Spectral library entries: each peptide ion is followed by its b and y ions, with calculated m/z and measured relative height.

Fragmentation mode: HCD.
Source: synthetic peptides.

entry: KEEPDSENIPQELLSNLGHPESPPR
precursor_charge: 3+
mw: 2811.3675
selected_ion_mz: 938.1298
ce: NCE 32
mz: [175.119,258.145,272.172,341.680,369.224,387.187,410.209,438.720,456.257,495.262,521.738,552.283,570.264,585.299,595.799,599.267,634.294,652.341,682.352,686.299,698.815,708.883,755.357,773.405,811.899,815.342,819.411,837.434,855.415,876.432,885.960,929.385,942.502,968.979,989.516,999.524,1042.469,1066.019,1103.559,1107.561,1190.591,1213.601,1303.675,1396.623,1416.759]
intensity: [60,60,30,40,210,250,120,60,240,50,20,50,20,50,80,100,50,70,999,30,150,50,80,30,20,40,160,10,20,370,430,110,30,30,100,30,430,50,90,30,220,90,80,30,20]
label: ["y1","b2","y2","y6 2+","y3","b3","y7 2+","y8 2+","y4","y9 2+","b9 2+","y10 2+","b10 2+","y5","y11 2+","b5","b11 2+","y12 2+","y6","b6","b12 2+","y13 2+","b13 2+","y14 2+","b14 2+","b7","y7","y15 2+","b15 2+","y8","y16 2+","b8","y17 2+","b17 2+","y9","y18 2+","b9","b19 2+","y10","y20 2+","y11","y22 2+","y12","b12","y13"]

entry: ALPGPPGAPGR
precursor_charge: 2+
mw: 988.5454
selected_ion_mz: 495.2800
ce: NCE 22
mz: [185.128,326.182,403.219,554.305,651.357,708.379,805.432]
intensity: [20,80,999,10,20,20,40]
label: ["b2","y7 2+","y9 2+","y6","y7","y8","y9"]

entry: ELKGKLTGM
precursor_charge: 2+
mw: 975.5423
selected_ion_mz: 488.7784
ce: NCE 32
mz: [150.058,207.080,243.134,308.127,367.715,371.229,414.253,421.212,424.257,428.250,549.307,556.345,606.328,669.429,734.423,770.477,827.499,847.507]
intensity: [599,559,120,250,500,40,280,70,270,30,80,40,999,50,879,30,110,30]
label: ["y1","y2","b2","y3","y7 2+","b3","b8 2+","y4","y8 2+","b4","y5","b5","y6","b6","y7","b7","b8","y8"]

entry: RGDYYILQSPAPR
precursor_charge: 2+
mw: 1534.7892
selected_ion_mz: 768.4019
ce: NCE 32
mz: [175.119,214.130,272.172,329.157,384.687,440.262,441.229,492.220,527.294,548.775,655.283,1009.510,1044.584,1096.542,1193.595,1207.647,1264.632,1322.674,1361.685,1379.695]
intensity: [150,30,140,999,20,140,30,70,130,40,330,170,140,220,20,729,310,50,40,260]
label: ["y1","b2","y2","b3","b6 2+","y4","b7 2+","b4","y5","b9 2+","b5","b8","y9","b9","b10","y10","b11","y11","b12","y12"]

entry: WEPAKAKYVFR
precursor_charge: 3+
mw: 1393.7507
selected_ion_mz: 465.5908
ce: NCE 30
mz: [175.119,316.129,322.187,356.711,392.229,421.256,456.277,491.795,540.322,584.319,604.843,712.414,783.451,911.546,982.583]
intensity: [70,130,60,10,10,90,150,110,999,200,50,110,200,60,40]
label: ["y1","b2","y2","y5 2+","y6 2+","y3","y7 2+","y8 2+","y9 2+","y4","y10 2+","y5","y6","y7","y8"]

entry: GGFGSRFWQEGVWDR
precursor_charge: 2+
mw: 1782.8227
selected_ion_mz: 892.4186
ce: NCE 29
mz: [175.119,632.315,889.416,1152.522,1308.612,1609.718]
intensity: [999,500,166,166,166,500]
label: ["y1","y5","y7","b10","b12","b14"]

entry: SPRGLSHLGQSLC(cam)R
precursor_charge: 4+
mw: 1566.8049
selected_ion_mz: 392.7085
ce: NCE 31
mz: [168.078,175.119,335.150,341.193,345.189,368.198,398.215,424.741,448.234,453.251,494.265,511.299,517.281,535.266,560.797,598.331,720.346,735.390,848.474,905.495]
intensity: [10,130,999,10,40,370,20,150,160,200,20,60,210,100,90,110,20,170,30,30]
label: ["y2 2+","y1","y2","b3","b10 3+","b7 2+","b4","b8 2+","y3","b9 2+","y13 3+","b5","b10 2+","y4","b11 2+","b6","y6","b7","b8","b9"]

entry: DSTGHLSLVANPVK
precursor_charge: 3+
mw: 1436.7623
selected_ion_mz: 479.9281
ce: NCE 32
mz: [147.113,172.121,203.066,246.181,314.195,343.234,349.659,406.201,457.277,498.194,528.314,539.324,567.835,611.278,618.359,627.382,661.875,698.310,740.466,811.394,827.499,910.463,940.583,981.500]
intensity: [240,10,180,70,40,859,10,10,300,120,999,160,80,130,160,549,50,270,190,160,490,50,250,40]
label: ["y1","y3 2+","b2","y2","y6 2+","y3","b7 2+","b8 2+","y4","b5","y5","y10 2+","y11 2+","b6","y12 2+","y6","y13 2+","b7","y7","b8","y8","b9","y9","b10"]

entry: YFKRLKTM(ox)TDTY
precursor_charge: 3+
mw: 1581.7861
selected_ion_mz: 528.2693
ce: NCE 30
mz: [182.081,283.129,311.139,418.761,469.285,542.802,593.326,595.335,636.834,650.840,701.363,708.419,710.369,836.514]
intensity: [999,200,50,20,20,60,100,40,60,629,899,30,100,60]
label: ["y1","y2","b2","b6 2+","b7 2+","b8 2+","b9 2+","b4","y10 2+","b10 2+","b11 2+","b5","y11 2+","b6"]